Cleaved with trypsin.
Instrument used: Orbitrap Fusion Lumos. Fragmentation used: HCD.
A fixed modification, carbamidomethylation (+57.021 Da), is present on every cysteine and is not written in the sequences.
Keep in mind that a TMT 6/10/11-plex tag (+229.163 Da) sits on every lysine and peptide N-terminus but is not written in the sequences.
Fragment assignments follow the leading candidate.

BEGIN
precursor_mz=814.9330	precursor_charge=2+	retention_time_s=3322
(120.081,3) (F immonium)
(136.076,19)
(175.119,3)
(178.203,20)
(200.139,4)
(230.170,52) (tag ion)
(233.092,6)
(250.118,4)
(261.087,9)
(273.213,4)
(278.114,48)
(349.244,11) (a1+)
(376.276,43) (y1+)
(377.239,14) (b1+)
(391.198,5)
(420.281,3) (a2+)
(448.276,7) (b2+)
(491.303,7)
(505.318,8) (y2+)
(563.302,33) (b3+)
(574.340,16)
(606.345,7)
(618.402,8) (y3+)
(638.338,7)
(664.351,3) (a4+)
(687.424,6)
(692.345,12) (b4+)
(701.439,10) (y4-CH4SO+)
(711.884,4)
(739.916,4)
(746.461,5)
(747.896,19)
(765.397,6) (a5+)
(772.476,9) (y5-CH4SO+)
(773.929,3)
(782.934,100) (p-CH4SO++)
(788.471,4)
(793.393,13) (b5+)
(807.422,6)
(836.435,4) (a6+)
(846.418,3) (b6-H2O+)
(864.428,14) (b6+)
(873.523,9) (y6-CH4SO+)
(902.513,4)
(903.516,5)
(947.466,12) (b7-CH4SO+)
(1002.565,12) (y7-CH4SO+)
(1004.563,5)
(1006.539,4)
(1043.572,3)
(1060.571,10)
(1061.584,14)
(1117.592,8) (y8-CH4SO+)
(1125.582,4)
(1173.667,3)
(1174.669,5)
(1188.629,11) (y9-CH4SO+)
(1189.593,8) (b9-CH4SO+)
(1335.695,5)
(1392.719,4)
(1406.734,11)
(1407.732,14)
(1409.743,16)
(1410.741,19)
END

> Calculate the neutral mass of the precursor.
With 1.00728 as the proton mass, (m/z − 1.00728) × 2 = 1627.851 Da.

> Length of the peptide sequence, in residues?
Number of residues: 10.

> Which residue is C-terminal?
Residue: lysine (K).

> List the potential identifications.
  FADETAM(+15.99)LEK | 99%

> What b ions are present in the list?
b1, b2, b3, b4, b5 and b6.

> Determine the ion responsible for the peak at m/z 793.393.
The identity of the m/z 793.393 peak is b5+: the first 5 residues (FADET), charge 1+.

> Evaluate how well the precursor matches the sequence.
The error is -1.1 ppm, given a calculated m/z of 814.9339.

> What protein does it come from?
Prolyl-tRNA synthetase associated domain-containing protein 1 (Prorsd1, Q9D820), residues 89 to 98.